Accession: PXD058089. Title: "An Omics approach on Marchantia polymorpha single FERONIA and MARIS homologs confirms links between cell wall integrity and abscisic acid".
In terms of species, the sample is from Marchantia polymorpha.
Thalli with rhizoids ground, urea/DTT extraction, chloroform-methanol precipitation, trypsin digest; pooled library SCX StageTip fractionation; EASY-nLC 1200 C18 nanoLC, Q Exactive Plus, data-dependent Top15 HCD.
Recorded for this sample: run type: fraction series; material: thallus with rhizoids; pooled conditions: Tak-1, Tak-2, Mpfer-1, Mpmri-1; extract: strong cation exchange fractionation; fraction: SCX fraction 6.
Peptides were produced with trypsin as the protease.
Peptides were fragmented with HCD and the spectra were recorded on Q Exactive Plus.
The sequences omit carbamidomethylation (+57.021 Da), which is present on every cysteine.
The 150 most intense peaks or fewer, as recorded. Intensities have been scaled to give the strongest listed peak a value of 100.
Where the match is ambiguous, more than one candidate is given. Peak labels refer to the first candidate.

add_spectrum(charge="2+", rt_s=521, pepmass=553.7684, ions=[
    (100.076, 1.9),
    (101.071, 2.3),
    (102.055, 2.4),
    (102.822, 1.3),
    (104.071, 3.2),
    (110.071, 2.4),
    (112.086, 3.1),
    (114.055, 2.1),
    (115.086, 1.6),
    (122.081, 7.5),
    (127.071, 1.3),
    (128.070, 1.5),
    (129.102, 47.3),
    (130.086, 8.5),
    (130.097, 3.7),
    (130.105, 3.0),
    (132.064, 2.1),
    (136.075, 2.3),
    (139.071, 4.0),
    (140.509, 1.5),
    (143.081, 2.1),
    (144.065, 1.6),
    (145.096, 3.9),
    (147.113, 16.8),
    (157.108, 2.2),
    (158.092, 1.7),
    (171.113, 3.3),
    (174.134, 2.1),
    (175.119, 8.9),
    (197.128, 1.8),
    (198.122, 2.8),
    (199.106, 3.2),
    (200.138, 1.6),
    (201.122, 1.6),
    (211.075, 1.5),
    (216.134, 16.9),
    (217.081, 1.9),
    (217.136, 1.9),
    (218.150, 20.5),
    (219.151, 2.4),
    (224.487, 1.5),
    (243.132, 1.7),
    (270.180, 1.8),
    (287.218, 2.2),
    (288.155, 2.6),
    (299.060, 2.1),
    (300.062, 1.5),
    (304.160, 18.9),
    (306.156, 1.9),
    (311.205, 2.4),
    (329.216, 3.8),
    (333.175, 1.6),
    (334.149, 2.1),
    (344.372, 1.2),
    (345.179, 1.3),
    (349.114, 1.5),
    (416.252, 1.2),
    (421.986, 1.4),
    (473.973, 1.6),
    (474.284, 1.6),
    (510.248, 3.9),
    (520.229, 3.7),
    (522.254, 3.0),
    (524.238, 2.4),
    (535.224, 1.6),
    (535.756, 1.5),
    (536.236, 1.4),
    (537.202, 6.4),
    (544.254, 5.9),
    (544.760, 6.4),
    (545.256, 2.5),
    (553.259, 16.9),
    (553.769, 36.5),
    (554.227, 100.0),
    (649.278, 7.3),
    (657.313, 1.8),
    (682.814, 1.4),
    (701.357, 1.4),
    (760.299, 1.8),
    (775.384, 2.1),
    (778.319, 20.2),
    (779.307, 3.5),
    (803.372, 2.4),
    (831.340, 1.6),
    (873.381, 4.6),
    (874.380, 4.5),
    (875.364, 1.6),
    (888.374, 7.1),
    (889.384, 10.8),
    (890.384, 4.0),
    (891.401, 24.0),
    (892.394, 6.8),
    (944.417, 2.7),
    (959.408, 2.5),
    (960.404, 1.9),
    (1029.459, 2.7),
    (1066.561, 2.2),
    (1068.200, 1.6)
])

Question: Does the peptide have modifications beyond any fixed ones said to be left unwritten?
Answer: No modification to report.

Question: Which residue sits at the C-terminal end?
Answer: R, arginine.

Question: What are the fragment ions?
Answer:
* 175.119 = y1
* 304.160 = y2
* 520.229 = y4
* 649.278 = y5
* 778.319 = y6
* 891.401 = y7
* 510.248 = y8²⁺
* 216.134 = b2
* 329.216 = b3
* 803.372 = b7
* 157.108 = y1-H2O
* 158.092 = y1-NH3
* 760.299 = y6-H2O
* 873.381 = y7-H2O
* 198.122 = b2-H2O
* 199.106 = b2-NH3
* 311.205 = b3-H2O
* 775.384 = a7
* 544.760 = precursor-H2O²⁺
* 553.769 = precursor²⁺
* 102.055 = immonium E
* 112.086 = immonium R-NH3
* 217.136 = b2 iso1
* 874.380 = y7-H2O iso1

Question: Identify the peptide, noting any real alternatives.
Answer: SKIEETDER
Confidence: 99%

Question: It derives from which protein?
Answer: Uncharacterized protein (AXG93_4625s1090, A0A176VU92), residues 137 to 145.

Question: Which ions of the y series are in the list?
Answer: y1, y2, y4, y5, y6, y7 and y8.